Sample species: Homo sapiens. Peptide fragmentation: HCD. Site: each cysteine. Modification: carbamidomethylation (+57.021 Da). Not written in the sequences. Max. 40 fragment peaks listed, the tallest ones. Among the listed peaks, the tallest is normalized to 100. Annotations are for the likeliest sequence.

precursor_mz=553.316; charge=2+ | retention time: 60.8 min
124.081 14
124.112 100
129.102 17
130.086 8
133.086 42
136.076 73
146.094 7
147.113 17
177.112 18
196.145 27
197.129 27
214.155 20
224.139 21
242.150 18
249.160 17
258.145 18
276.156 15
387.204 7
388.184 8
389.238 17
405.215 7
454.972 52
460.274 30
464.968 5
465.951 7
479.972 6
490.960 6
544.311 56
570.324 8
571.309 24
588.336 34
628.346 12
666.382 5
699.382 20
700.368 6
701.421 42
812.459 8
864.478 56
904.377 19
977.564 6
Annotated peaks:
y1+ +K: 147.11
y2+ +E: 276.16
y3+ +L: 389.24
y4+ +A: 460.27
y5+ +Q: 588.34
y6+ +L: 701.42
y7+ +Y: 864.48
y8+ +L: 977.56
b2+ +QL: 242.15
b3+ +Y: 405.22
y1-H2O+: 129.10
y1-NH3+: 130.09
y2-H2O+: 258.15
y5-H2O+: 570.32
y5-NH3+: 571.31
b2-H2O+: 224.14
b3-H2O+: 387.20
b3-NH3+: 388.18
b5-H2O+: 628.35
b6-H2O+: 699.38
b6-NH3+: 700.37
b7-H2O+: 812.46
a2+: 214.16
precursor-H2O++: 544.31
imm(Y): 136.08
Proposed sequence: QLYLQALEK (confident, 99%)
Modified residues: none | Calculated mass: 1104.6179 Da | Bonds covered: 8 of 8 | Protein: DNA fragmentation factor subunit alpha (DFFA, O00273) | Protein positions: 193-201 | Neutral mass: 1104.617 Da